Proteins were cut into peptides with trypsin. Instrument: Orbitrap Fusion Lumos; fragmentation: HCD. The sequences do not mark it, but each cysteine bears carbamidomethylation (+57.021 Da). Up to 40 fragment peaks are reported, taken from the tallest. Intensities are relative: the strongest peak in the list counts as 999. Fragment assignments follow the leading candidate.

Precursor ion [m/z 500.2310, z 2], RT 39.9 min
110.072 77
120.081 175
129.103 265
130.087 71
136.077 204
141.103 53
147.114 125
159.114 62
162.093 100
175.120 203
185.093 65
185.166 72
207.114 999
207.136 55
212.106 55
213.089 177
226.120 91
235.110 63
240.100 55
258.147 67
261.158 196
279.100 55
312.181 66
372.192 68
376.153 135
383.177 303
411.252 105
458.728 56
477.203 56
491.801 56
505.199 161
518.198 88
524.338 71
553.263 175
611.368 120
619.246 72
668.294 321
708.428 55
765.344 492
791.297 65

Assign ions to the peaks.
147.114 [y1 +K] | 261.158 [y2 +N] | 553.263 [y4 +YE] | 668.294 [y5 +D] | 765.344 [y6 +P] | 383.177 [y6^2] | 235.110 [b2 +SF] | 129.103 [y1-18] | 130.087 [y1-17] | 372.192 [y3-18] | 207.114 [a2] | 185.093 [int. PD-28] | 213.089 [int. PD] | 279.100 [int. DY] | 376.153 [int. PDY] | 505.199 [int. PDYE] | 120.081 [imm F] | 136.077 [imm Y]

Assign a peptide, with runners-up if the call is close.
SFPDYENK
Confidence: high, 99%

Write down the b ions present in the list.
b2.

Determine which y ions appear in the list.
y1, y2, y4, y5 and y6.

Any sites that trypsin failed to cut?
Zero.